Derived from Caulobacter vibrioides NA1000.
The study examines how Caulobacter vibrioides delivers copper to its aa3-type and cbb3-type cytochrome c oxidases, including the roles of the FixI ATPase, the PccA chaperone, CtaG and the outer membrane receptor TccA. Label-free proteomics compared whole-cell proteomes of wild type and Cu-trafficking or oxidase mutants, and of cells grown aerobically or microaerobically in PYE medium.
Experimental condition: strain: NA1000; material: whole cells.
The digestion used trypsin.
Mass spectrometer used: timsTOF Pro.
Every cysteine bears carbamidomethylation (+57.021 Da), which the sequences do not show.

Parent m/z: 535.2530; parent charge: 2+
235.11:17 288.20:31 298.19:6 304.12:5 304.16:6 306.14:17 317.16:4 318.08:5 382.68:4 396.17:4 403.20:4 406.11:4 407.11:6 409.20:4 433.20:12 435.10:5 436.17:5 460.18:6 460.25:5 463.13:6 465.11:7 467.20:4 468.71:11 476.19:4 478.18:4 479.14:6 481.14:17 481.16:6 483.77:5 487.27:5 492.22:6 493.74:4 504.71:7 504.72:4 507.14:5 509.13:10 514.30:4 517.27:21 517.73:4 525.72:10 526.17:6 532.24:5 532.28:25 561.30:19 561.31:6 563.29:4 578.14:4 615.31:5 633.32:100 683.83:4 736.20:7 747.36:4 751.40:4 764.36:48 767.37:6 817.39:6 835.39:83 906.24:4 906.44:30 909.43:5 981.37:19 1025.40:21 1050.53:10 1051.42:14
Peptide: YAAMTVEER [near certain]
Modifications: none
Formula: C45H72N12O16S
Share of listed intensity explained: 49%
Stretches of unproven order: E8-R9
Peak identities:
  304.16 y2
  433.20 y3
  532.28 y4
  633.32 y5
  317.16 y5 2+
  764.36 y6
  382.68 y6 2+
  835.39 y7
  906.44 y8
  235.11 b2
  306.14 b3
  615.31 y5-H2O
  817.39 y7-H2O
  409.20 y7-H2O 2+
  403.20 int. AMTV